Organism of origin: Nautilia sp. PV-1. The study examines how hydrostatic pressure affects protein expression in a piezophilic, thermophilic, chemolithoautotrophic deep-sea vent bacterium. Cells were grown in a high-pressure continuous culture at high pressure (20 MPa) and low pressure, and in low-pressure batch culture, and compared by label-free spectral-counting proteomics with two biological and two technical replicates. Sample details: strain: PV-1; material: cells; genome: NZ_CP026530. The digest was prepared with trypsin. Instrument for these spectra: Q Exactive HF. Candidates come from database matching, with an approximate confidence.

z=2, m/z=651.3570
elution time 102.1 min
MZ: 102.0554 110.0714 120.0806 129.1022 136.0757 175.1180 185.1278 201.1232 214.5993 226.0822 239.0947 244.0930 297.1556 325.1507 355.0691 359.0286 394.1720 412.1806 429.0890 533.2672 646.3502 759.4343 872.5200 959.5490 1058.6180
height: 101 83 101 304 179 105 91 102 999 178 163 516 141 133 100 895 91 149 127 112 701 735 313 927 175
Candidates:
  ENVSLILQETR (99%)
Mods: none
Formula: C55H96N16O20
Precursor mass error: +0.6 ppm
Matched intensity: 56%
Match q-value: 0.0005
From protein: Transporter (NAMH_1742, B9L6X8)
Position in protein: 424-434
Precursor neutral mass: 1300.699 Da
Peak identities: a1 102.0554 | y1 175.1180 | SL internal 201.1232 | b2-H2O 226.0822 | b2 244.0930 | b3-H2O 325.1507 | b4-H2O 412.1806 | y4 533.2672 | y5 646.3502 | y6 759.4343 | y7 872.5200 | y8 959.5490 | y9 1058.6180